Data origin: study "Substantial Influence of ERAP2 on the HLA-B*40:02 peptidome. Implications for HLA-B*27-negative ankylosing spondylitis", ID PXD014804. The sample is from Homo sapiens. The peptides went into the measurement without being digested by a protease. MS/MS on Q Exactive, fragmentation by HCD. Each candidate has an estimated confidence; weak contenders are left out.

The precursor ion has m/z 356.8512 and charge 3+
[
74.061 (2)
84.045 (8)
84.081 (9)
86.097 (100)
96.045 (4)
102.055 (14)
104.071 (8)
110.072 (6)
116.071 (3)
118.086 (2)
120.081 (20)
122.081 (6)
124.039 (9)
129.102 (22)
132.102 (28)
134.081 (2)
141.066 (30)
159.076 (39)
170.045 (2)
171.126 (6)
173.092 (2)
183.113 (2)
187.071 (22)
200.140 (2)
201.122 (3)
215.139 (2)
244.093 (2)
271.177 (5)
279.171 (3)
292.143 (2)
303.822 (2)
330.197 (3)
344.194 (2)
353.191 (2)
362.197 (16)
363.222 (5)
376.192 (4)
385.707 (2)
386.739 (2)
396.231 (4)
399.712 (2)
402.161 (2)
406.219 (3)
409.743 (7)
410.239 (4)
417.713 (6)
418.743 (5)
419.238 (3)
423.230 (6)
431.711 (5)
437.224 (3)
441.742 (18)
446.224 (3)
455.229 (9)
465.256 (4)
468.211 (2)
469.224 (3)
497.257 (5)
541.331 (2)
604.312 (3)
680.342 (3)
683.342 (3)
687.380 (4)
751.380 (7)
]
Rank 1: GEAKKM[Oxidation]EFL (very high)
Chemical formula: C47H77N11O15S
Monoisotopic mass: 1067.5321 Da
Precursor mass error: -0.3 ppm
Explained intensity: 55%
Cleavages seen: 5 of 8
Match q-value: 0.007
Protein's organism: Homo sapiens
Neutral mass: 1067.532 Da
Residues whose order the peaks leave open: G1-E2, K5-E7
Peak assignments:
[
74.061 (2) (?)
84.045 (8) (E-18 immonium)
84.081 (9) (K-17 immonium)
86.097 (100) (L/I immonium)
96.045 (4) (?)
102.055 (14) (E immonium)
104.071 (8) (?)
110.072 (6) (?)
116.071 (3) (?)
118.086 (2) (?)
120.081 (20) (F immonium)
122.081 (6) (?)
124.039 (9) (?)
129.102 (22) (?)
132.102 (28) (y1)
134.081 (2) (?)
141.066 (30) (?)
159.076 (39) (a2)
170.045 (2) (?)
171.126 (6) (?)
173.092 (2) (?)
183.113 (2) (?)
187.071 (22) (b2)
200.140 (2) (internal-AK)
201.122 (3) (?)
215.139 (2) (?)
244.093 (2) (?)
271.177 (5) (?)
279.171 (3) (y2)
292.143 (2) (?)
303.822 (2) (?)
330.197 (3) (?)
344.194 (2) (?)
353.191 (2) (?)
362.197 (16) (?)
363.222 (5) (?)
376.192 (4) (?)
385.707 (2) (?)
386.739 (2) (?)
396.231 (4) (?)
399.712 (2) (?)
402.161 (2) (?)
406.219 (3) (y6(2+))
409.743 (7) (y7-64(2+))
410.239 (4) (?)
417.713 (6) (?)
418.743 (5) (?)
419.238 (3) (?)
423.230 (6) (?)
431.711 (5) (?)
437.224 (3) (?)
441.742 (18) (y7(2+))
446.224 (3) (?)
455.229 (9) (?)
465.256 (4) (?)
468.211 (2) (?)
469.224 (3) (b8(2+))
497.257 (5) (y8-18(2+))
541.331 (2) (?)
604.312 (3) (?)
680.342 (3) (?)
683.342 (3) (y5)
687.380 (4) (?)
751.380 (7) (?)
]